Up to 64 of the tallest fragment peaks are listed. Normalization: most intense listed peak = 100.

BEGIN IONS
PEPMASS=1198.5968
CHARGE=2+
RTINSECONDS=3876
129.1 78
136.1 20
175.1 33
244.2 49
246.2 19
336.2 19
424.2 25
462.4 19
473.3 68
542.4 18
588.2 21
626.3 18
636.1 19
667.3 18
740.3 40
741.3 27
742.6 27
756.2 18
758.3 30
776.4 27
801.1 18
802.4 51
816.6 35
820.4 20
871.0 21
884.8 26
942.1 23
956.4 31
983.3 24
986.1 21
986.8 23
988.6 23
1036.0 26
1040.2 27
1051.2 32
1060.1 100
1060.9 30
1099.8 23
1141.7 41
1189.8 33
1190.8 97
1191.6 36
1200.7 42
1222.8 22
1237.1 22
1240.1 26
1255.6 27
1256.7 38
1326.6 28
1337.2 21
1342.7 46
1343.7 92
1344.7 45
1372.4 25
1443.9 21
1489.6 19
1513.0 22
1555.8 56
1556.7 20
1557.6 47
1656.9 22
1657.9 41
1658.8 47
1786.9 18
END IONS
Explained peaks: y(1) = 175.1, y(2) = 246.2, y(4) = 473.3, y(5) = 588.2, y(11) = 1255.6, y(12) = 1342.7, y(14) = 1555.8, y(15) = 1656.9, y(18)^2 = 986.1, b(6) = 740.3, parent-18^2 = 1189.8, y(14) isotope = 1556.7
ID: YDFGKETNVSLNNLNVDQVAR
Assignment confidence: secure
PTMs: none | Formula: C103H162N30O36 | Calculated mass: 2395.1768 Da | Bond coverage: 9 of 20 | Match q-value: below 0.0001

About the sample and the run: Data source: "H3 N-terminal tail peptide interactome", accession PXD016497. The sample was sourced from Xenopus laevis. Recorded for this sample: material: egg extract; extract: biotinylated H3.3 N-terminal tail peptide pull-down, streptavidin beads. Digestion was done with trypsin. Instrument: Orbitrap Fusion, HCD. Fragment tolerance: 0.5 m/z.